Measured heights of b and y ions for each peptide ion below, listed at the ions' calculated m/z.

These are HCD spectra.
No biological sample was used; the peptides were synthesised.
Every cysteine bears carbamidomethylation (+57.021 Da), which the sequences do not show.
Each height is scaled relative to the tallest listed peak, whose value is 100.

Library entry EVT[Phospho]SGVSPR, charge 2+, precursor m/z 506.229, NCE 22
* 175.119 -> 2 [y_1]
* 229.118 -> 18 [b_2]
* 272.172 -> 29 [y_2]
* 359.204 -> 100 [y_3]
* 392.173 -> 2 [y_7 2+]
* 410.132 -> 5 [b_3]
* 441.708 -> 2 [y_8 2+]
* 458.272 -> 20 [y_4]
* 515.294 -> 53 [y_5]
* 554.186 -> 2 [b_5]
* 602.326 -> 22 [y_6]
* 653.254 -> 3 [b_6]
* 783.340 -> 23 [y_7]

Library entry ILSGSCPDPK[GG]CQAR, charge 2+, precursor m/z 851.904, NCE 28
* 175.119 -> 5 [y_1]
* 227.175 -> 12 [b_2]
* 246.156 -> 3 [y_2]
* 314.207 -> 4 [b_3]
* 374.215 -> 6 [y_3]
* 458.261 -> 3 [b_5]
* 534.245 -> 10 [y_4]
* 543.261 -> 20 [y_8 2+]
* 618.292 -> 8 [b_6]
* 623.277 -> 20 [y_9 2+]
* 666.793 -> 3 [y_10 2+]
* 695.304 -> 14 [y_11 2+]
* 738.820 -> 44 [y_12 2+]
* 776.383 -> 2 [y_5]
* 795.362 -> 19 [y_13 2+]
* 830.371 -> 11 [b_8]
* 873.436 -> 90 [y_6]
* 988.463 -> 6 [y_7]
* 1085.516 -> 100 [y_8]
* 1169.562 -> 3 [b_10]
* 1245.546 -> 19 [y_9]
* 1332.578 -> 7 [y_10]
* 1389.600 -> 5 [y_11]
* 1476.632 -> 20 [y_12]

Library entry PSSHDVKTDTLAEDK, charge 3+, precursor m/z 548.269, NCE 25
* 262.140 -> 29 [y_2]
* 376.190 -> 14 [b_7 2+]
* 524.210 -> 71 [b_5]
* 560.298 -> 100 [y_10 2+]
* 623.278 -> 14 [b_6]
* 676.351 -> 14 [y_6]
* 691.333 -> 29 [b_13 2+]
* 729.857 -> 29 [y_13 2+]
* 748.847 -> 14 [b_14 2+]
* 773.373 -> 57 [y_14 2+]
* 892.426 -> 29 [y_8]

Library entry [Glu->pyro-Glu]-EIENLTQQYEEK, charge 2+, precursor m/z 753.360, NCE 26
* 147.113 -> 10 [y_1]
* 225.123 -> 12 [b_2]
* 276.155 -> 15 [y_2]
* 354.166 -> 13 [b_3]
* 405.198 -> 14 [y_3]
* 468.209 -> 41 [b_4]
* 568.261 -> 30 [y_4]
* 576.780 -> 4 [y_9 2+]
* 581.293 -> 45 [b_5]
* 641.302 -> 2 [y_10 2+]
* 682.341 -> 17 [b_6]
* 696.320 -> 24 [y_5]
* 824.378 -> 36 [y_6]
* 925.426 -> 100 [y_7]
* 938.458 -> 5 [b_8]
* 1038.510 -> 17 [y_8]
* 1101.521 -> 3 [b_9]
* 1152.553 -> 12 [y_9]

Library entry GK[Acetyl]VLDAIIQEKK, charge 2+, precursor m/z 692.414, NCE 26
* 147.113 -> 7 [y_1]
* 228.134 -> 94 [b_2]
* 275.208 -> 11 [y_2]
* 327.203 -> 67 [b_3]
* 404.250 -> 8 [y_3]
* 440.287 -> 10 [b_4]
* 529.316 -> 4 [y_9 2+]
* 532.309 -> 14 [y_4]
* 555.314 -> 10 [b_5]
* 578.850 -> 26 [y_10 2+]
* 626.351 -> 8 [b_6]
* 645.393 -> 22 [y_5]
* 663.903 -> 6 [y_11 2+]
* 739.435 -> 13 [b_7]
* 758.477 -> 14 [y_6]
* 829.514 -> 35 [y_7]
* 852.519 -> 6 [b_8]
* 944.541 -> 57 [y_8]
* 980.578 -> 2 [b_9]
* 1057.625 -> 100 [y_9]
* 1109.620 -> 7 [b_10]
* 1156.694 -> 65 [y_10]
* 1237.715 -> 2 [b_11]

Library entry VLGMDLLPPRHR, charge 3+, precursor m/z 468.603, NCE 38
* 175.119 -> 88 [y_1]
* 213.160 -> 24 [b_2]
* 270.181 -> 14 [b_3]
* 283.169 -> 2 [y_4 2+]
* 312.178 -> 20 [y_2]
* 331.696 -> 79 [y_5 2+]
* 388.238 -> 17 [y_6 2+]
* 444.780 -> 54 [y_7 2+]
* 502.293 -> 25 [y_8 2+]
* 565.332 -> 16 [y_4]
* 567.814 -> 9 [y_9 2+]
* 596.324 -> 100 [y_10 2+]
* 652.866 -> 31 [y_11 2+]
* 662.385 -> 93 [y_5]
* 775.469 -> 10 [y_6]
* 888.553 -> 3 [y_7]
* 1003.580 -> 2 [y_8]

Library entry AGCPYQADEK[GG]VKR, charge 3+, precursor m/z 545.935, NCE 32
* 129.066 -> 8 [b_2]
* 175.119 -> 11 [y_1]
* 289.096 -> 24 [b_3]
* 303.214 -> 4 [y_2]
* 387.235 -> 3 [y_5 2+]
* 402.282 -> 3 [y_3]
* 444.749 -> 2 [y_6 2+]
* 480.267 -> 10 [y_7 2+]
* 544.296 -> 13 [y_8 2+]
* 625.828 -> 27 [y_9 2+]
* 644.420 -> 4 [y_4]
* 674.354 -> 100 [y_10 2+]
* 754.370 -> 6 [y_11 2+]
* 773.463 -> 11 [y_5]
* 782.880 -> 4 [y_12 2+]
* 888.490 -> 13 [y_6]
* 959.527 -> 27 [y_7]
* 1087.585 -> 21 [y_8]
* 1250.649 -> 8 [y_9]

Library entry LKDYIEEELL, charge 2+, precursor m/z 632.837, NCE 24
* 132.102 -> 8 [y_1]
* 242.186 -> 2 [b_2]
* 245.186 -> 15 [y_2]
* 374.229 -> 1 [y_3]
* 503.271 -> 3 [y_4]
* 510.748 -> 7 [b_8 2+]
* 520.277 -> 4 [b_4]
* 567.290 -> 5 [b_9 2+]
* 633.361 -> 100 [b_5]
* 745.398 -> 1 [y_6]
* 762.403 -> 5 [b_6]
* 891.446 -> 5 [b_7]
* 1020.488 -> 30 [b_8]
* 1133.573 -> 13 [b_9]

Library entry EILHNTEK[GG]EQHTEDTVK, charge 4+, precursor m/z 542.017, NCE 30
* 147.113 -> 54 [y_1]
* 243.134 -> 11 [b_2]
* 246.181 -> 10 [y_2]
* 346.677 -> 12 [y_6 2+]
* 347.229 -> 25 [y_3]
* 415.206 -> 13 [y_7 2+]
* 443.553 -> 12 [y_10 3+]
* 462.256 -> 13 [y_4]
* 479.235 -> 13 [y_8 2+]
* 486.567 -> 9 [y_11 3+]
* 520.250 -> 16 [y_12 3+]
* 543.757 -> 36 [y_9 2+]
* 591.298 -> 24 [y_5]
* 603.950 -> 100 [y_14 3+]
* 641.645 -> 98 [y_15 3+]
* 664.826 -> 84 [y_10 2+]
* 679.340 -> 19 [y_16 3+]
* 692.346 -> 51 [y_6]
* 729.347 -> 21 [y_11 2+]
* 779.871 -> 24 [y_12 2+]
* 829.405 -> 22 [y_7]
* 836.892 -> 39 [y_13 2+]
* 837.410 -> 43 [b_7]

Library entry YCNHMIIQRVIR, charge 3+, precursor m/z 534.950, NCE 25
* 175.119 -> 5 [y_1]
* 324.101 -> 21 [b_2]
* 336.219 -> 1 [y_5 2+]
* 392.761 -> 5 [y_6 2+]
* 438.144 -> 2 [b_3]
* 449.303 -> 10 [y_7 2+]
* 514.823 -> 26 [y_8 2+]
* 575.203 -> 3 [b_4]
* 583.353 -> 35 [y_9 2+]
* 608.789 -> 1 [b_9 2+]
* 640.374 -> 100 [y_10 2+]
* 658.324 -> 2 [b_10 2+]
* 706.244 -> 3 [b_5]
* 714.866 -> 3 [b_11 2+]
* 720.390 -> 30 [y_11 2+]
* 819.328 -> 2 [b_6]

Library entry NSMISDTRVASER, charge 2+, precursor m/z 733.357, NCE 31
* 175.119 -> 28 [y_1]
* 202.082 -> 11 [b_2]
* 304.162 -> 2 [y_2]
* 333.123 -> 17 [b_3]
* 391.194 -> 3 [y_3]
* 409.728 -> 100 [y_7 2+]
* 446.207 -> 5 [b_4]
* 462.231 -> 4 [y_4]
* 467.241 -> 3 [y_8 2+]
* 510.757 -> 2 [y_9 2+]
* 561.299 -> 5 [y_5]
* 567.299 -> 3 [y_10 2+]
* 632.819 -> 4 [y_11 2+]
* 648.266 -> 3 [b_6]
* 676.335 -> 5 [y_12 2+]
* 818.448 -> 7 [y_7]
* 905.415 -> 2 [b_8]
* 933.475 -> 1 [y_8]
* 1004.483 -> 7 [b_9]
* 1020.507 -> 2 [y_9]
* 1264.631 -> 1 [y_11]
* 1291.595 -> 11 [b_12]

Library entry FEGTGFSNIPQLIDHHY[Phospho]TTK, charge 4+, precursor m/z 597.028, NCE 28
* 147.113 -> 1 [y_1]
* 248.160 -> 1 [y_2]
* 277.118 -> 5 [b_2]
* 433.681 -> 4 [y_6 2+]
* 478.226 -> 18 [y_11 3+]
* 492.209 -> 4 [b_5]
* 547.737 -> 1 [y_8 2+]
* 592.238 -> 2 [y_4]
* 604.279 -> 6 [y_9 2+]
* 639.277 -> 3 [b_6]
* 716.835 -> 100 [y_11 2+]
* 729.297 -> 2 [y_5]
* 773.377 -> 3 [y_12 2+]
* 830.398 -> 2 [y_13 2+]
* 840.352 -> 12 [b_8]
* 866.356 -> 5 [y_6]
* 873.914 -> 3 [y_14 2+]
* 981.383 -> 2 [y_7]
* 1094.467 -> 3 [y_8]
* 1207.551 -> 3 [y_9]

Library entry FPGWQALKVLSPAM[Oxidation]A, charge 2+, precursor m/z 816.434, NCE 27
* 237.090 -> 29 [y_2]
* 245.128 -> 9 [b_2]
* 302.150 -> 12 [b_3]
* 405.180 -> 100 [y_4]
* 492.212 -> 44 [y_5]
* 687.325 -> 13 [b_6]
* 742.900 -> 12 [y_14 2+]
* 771.911 -> 15 [b_14 2+]
* 800.409 -> 17 [b_7]
* 832.460 -> 14 [y_8]
* 945.544 -> 10 [y_9]
* 1016.581 -> 13 [y_10]
* 1027.572 -> 23 [b_9]
* 1140.656 -> 28 [b_10]
* 1144.639 -> 13 [y_11]
* 1227.688 -> 37 [b_11]
* 1387.740 -> 12 [y_13]